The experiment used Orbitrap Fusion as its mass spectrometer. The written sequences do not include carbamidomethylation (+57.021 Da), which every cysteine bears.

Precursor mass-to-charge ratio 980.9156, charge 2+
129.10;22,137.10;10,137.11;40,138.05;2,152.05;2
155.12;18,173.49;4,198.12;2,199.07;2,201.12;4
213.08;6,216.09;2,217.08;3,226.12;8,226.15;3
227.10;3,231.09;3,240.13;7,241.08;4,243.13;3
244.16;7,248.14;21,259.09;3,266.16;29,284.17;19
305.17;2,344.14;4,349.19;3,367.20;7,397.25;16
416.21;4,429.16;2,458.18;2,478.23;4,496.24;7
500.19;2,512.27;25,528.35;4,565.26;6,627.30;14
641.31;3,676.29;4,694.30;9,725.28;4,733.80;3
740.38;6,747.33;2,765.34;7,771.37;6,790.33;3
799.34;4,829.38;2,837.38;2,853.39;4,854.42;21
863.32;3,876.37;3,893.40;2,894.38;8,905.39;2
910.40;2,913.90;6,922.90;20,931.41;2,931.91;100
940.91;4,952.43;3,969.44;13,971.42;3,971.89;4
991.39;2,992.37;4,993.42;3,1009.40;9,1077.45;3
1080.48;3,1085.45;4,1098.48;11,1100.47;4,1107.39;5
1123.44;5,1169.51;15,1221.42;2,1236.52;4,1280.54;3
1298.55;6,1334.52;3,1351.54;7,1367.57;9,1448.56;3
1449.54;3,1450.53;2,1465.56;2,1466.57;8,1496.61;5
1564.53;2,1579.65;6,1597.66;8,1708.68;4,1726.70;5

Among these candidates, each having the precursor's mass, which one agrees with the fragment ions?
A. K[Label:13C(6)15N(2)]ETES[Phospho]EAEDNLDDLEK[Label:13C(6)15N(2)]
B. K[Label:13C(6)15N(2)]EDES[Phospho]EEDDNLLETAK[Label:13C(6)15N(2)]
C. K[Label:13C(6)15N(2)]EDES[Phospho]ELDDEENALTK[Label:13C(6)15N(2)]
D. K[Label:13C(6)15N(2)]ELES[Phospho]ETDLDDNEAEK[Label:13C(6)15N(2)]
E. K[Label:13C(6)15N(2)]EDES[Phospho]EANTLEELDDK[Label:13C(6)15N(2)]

Answer: A (K[Label:13C(6)15N(2)]ETES[Phospho]EAEDNLDDLEK[Label:13C(6)15N(2)]). The number of matched b and y ions is 23 for A, 2 for B, 2 for C, 4 for D and 5 for E.

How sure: secure, 99%
Annotated peaks:
| m/z | ion |
|---|---|
| 137.11 | y1-H2O |
| 155.12 | y1 |
| 213.08 | int(ET-H2O) |
| 231.09 | int(ET) |
| 243.13 | int(LE) |
| 248.14 | b2-H2O |
| 266.16 | b2 |
| 284.17 | y2 |
| 344.14 | int(LDD) |
| 349.19 | b3-H2O |
| 367.20 | b3 |
| 397.25 | y3 |
| 458.18 | int(DNLD) |
| 478.23 | b4-H2O |
| 496.24 | b4 |
| 512.27 | y4 |
| 565.26 | b5-H3PO4 |
| 627.30 | y5 |
| 676.29 | b12-H3PO4²⁺ |
| 694.30 | b6-H3PO4 |
| 725.28 | b12²⁺ |
| 733.80 | b13-H3PO4²⁺ |
| 740.38 | y6 |
| 765.34 | b7-H3PO4 |
| 790.33 | b14-H3PO4²⁺ |
| 799.34 | y14-H3PO4²⁺ |
| 837.38 | y7-NH3 |
| 854.42 | y7 |
| 863.32 | b7 |
| 894.38 | b8-H3PO4 |
| 931.91 | prec-H3PO4²⁺ |
| 952.43 | y8-NH3 |
| 969.44 | y8 |
| 971.89 | prec-H2O²⁺ |
| 992.37 | b8 |
| 1009.40 | b9-H3PO4 |
| 1080.48 | y9-H2O |
| 1098.48 | y9 |
| 1107.39 | b9 |
| 1123.44 | b10-H3PO4 |
| 1169.51 | y10 |
| 1221.42 | b10 |
| 1236.52 | b11-H3PO4 |
| 1280.54 | y11-H2O |
| 1298.55 | y11 |
| 1334.52 | b11 |
| 1351.54 | b12-H3PO4 |
| 1367.57 | y12-H3PO4 |
| 1448.56 | y12-NH3 |
| 1449.54 | b12 |
| 1450.53 | b12 isotope |
| 1465.56 | y12 |
| 1466.57 | b13-H3PO4 |
| 1496.61 | y13-H3PO4 |
| 1564.53 | b13 |
| 1579.65 | b14-H3PO4 |
| 1597.66 | y14-H3PO4 |
| 1708.68 | b15-H3PO4 |
| 1726.70 | y15-H3PO4 |